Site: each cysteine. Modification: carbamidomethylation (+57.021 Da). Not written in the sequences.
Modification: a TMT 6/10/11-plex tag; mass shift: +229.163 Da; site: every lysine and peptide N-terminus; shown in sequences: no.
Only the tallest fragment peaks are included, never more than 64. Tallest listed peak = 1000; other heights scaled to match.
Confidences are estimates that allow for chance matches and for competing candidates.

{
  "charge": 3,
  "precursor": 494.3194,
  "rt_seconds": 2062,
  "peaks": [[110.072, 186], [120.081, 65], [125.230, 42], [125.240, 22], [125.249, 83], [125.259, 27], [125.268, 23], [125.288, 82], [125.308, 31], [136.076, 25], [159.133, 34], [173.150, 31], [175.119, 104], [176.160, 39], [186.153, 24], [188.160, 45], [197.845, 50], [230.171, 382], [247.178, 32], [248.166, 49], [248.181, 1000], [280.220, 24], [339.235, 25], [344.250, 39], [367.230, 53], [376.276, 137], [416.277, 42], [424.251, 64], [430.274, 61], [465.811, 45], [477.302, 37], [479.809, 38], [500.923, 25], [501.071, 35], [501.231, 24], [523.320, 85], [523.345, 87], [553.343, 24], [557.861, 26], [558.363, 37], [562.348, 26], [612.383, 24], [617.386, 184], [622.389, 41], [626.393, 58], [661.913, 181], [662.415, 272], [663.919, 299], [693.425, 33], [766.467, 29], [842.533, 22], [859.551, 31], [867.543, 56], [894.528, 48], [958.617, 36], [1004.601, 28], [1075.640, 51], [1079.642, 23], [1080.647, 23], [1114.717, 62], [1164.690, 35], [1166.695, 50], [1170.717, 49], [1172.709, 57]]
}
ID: KGAGSVFK
Assignment confidence: highly likely
Modifications: only the fixed ones; Mass error: -1.2 ppm; Explained intensity: 18%; Bonds covered: 5 of 7; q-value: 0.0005; Measured neutral mass: 1479.936 Da; Order taken from the database: G2-A3, G4-S5
Identified fragments: 230.171 (whole tag), 376.276 (y1), 523.345 (y2), 120.081 (imm F), 430.274 (b5 2+), 894.528 (y7), 479.809 (b6 2+), 958.617 (b6), 766.467 (y5), 553.343 (b7 2+)

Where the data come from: The sample derives from Gadus morhua. Recorded for this sample: material: liver. Proteolysis: trypsin. Recorded with HCD fragmentation (instrument: Q Exactive).